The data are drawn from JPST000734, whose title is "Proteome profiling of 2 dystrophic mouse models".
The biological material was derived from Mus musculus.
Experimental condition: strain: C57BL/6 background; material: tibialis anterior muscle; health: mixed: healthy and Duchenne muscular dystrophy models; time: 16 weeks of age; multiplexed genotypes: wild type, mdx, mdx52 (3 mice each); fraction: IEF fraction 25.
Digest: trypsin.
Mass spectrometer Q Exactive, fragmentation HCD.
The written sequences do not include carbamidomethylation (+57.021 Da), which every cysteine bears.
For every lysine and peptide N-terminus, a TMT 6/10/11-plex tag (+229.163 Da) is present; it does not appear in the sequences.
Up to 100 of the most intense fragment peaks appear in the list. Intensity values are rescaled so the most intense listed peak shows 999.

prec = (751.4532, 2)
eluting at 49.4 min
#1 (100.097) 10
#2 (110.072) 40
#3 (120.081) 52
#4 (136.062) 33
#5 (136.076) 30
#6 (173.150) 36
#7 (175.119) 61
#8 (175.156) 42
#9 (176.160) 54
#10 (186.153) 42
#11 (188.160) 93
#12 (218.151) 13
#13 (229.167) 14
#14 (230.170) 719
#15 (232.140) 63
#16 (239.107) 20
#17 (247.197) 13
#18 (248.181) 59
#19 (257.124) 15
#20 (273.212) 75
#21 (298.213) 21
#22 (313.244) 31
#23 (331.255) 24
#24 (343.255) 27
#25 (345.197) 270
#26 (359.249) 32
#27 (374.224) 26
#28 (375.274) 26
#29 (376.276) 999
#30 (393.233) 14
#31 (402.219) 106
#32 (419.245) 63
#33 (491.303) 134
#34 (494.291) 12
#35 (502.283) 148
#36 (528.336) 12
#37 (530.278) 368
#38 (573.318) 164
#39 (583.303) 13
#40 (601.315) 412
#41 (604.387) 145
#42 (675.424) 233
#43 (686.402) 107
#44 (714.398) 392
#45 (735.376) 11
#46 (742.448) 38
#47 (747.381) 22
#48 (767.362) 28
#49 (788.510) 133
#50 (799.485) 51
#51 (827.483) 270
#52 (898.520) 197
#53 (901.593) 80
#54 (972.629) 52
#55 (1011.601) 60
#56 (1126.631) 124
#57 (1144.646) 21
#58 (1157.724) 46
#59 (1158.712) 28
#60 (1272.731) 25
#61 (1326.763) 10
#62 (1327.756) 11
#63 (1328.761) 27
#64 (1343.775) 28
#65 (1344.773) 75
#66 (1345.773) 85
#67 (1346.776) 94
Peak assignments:
376.28: y1 +K
491.30: y2 +D
604.39: y3 +L
675.42: y4 +A
788.51: y5 +L
901.59: y6 +L
972.63: y7 +A
345.20: b1 +N[+0.9840]
402.22: b2 +G
530.28: b3 +Q
601.32: b4 +A
714.40: b5 +L
827.48: b6 +L
898.52: b7 +A
1011.60: b8 +L
1126.63: b9 +D
359.25: y1-NH3
583.30: b4-H2O
374.22: a2
502.28: a3
573.32: a4
686.40: a5
799.49: a6
742.45: prec-H2O++
257.12: int GQA
298.21: int ALL
230.17: whole tag
Potential peptides:
1. N[+0.9840]GQALLALDK - confident, 99%
Chemical formula: C61[13C]8H118N14[15N]2O20; Mass error: +0.1 ppm; Bond coverage: 9 of 9; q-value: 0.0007; Precursor neutral mass: 1500.892 Da